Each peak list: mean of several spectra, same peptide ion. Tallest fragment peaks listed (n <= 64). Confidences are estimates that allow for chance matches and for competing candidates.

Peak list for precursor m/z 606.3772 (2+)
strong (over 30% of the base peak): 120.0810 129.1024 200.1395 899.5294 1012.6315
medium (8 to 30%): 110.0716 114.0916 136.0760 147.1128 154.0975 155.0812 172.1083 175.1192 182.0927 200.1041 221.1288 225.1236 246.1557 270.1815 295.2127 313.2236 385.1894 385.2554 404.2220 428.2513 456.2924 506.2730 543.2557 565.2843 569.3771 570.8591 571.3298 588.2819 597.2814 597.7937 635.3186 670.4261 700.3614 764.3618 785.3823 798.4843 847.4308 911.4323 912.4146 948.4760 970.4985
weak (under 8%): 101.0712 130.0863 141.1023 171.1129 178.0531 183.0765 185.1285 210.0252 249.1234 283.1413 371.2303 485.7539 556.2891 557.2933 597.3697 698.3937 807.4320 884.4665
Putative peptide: AKITQTLAPLR
ID confidence: near certain, 99%
Modified residues: none
Explained intensity: 31%
Order not shown by the fragments: P9-L10
Peak assignments:
  899.5294 y8
  200.1395 b2
  670.4261 y6
  798.4843 y7
  313.2236 b3
  175.1192 y1
  456.2924 y4
  385.2554 y3
  295.2127 b3-H2O
  569.3771 y5
  570.8591 y10^2+
  597.3697 parent-H2O^2+
  101.0712 Q immonium

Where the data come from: The sample analysed here came from Escherichia coli. Acquired with HCD fragmentation.